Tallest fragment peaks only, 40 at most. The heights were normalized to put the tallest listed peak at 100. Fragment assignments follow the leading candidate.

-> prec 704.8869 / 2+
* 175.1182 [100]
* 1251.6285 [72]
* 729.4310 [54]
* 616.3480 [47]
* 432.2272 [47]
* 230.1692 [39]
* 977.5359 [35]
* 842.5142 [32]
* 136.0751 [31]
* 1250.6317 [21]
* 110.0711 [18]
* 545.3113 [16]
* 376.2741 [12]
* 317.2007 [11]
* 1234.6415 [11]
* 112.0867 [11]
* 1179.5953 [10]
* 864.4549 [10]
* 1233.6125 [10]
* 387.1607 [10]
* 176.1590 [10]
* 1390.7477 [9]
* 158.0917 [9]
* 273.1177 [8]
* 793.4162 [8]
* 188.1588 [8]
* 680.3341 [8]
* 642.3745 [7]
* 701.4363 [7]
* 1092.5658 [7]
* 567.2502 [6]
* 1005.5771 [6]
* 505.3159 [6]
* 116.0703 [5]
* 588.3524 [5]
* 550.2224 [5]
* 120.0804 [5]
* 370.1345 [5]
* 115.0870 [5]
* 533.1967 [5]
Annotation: 175.1182 y1 | 567.2502 y4 | 680.3341 y5 | 793.4162 y6 | 864.4549 y7 | 977.5359 y8 | 1092.5658 y9 | 317.2007 b1 | 432.2272 b2 | 545.3113 b3 | 616.3480 b4 | 729.4310 b5 | 842.5142 b6 | 1005.5771 b7 | 1234.6415 b9 | 158.0917 y1-NH3 | 273.1177 y2-NH3 | 387.1607 y3-NH3 | 550.2224 y4-NH3 | 588.3524 a4 | 701.4363 a5 | 112.0867 immonium R-NH3 | 136.0751 immonium Y | 230.1692 whole tag
Call: (+229.16)-SDLALLYNDR 0.99
Mods: a TMT 6/10/11-plex tag on the N-terminus | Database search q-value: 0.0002 | Protein: 3',5'-cyclic-nucleotide phosphodiesterase (NEMVEDRAFT_v1g117138, A7SGA1) | Residues: 197-206 | Order not shown by the fragments: N8-D9

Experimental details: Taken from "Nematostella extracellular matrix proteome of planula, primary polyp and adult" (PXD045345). The sample analysed here came from Nematostella vectensis. Sample details: material: decellularized mesoglea (extracellular matrix). The digestion used trypsin. Spectra from Q Exactive.